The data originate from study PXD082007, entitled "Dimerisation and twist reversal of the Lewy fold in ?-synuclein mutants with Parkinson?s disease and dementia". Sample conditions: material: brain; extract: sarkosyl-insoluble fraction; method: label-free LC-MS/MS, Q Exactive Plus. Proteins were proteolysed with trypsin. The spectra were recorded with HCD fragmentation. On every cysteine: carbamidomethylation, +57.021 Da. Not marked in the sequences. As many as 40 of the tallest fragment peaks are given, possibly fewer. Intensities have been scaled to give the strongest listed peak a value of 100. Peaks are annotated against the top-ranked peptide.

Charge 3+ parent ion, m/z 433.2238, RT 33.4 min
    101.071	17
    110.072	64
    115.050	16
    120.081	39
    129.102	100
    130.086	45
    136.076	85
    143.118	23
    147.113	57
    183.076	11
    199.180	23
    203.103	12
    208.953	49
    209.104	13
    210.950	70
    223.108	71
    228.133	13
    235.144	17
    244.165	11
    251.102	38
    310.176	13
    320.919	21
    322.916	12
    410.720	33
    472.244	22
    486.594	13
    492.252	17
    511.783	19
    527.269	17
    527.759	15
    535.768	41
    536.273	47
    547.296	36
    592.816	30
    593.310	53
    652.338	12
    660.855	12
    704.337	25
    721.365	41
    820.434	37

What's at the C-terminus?
Residue: lysine (K).

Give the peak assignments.
  101.071 Q immonium
  115.050 b2+
  129.102 y1-H2O+
  130.086 y1-NH3+
  136.076 Y immonium
  147.113 y1+
  228.133 b3+
  410.720 y7++
  492.252 y8++
  535.768 y9++
  536.273 y9++ iso1
  593.310 y5+
  704.337 y6-NH3+
  721.365 y6+
  820.434 y7+

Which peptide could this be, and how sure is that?
#1 GGLSYVQGCTKK (prob. 0.99)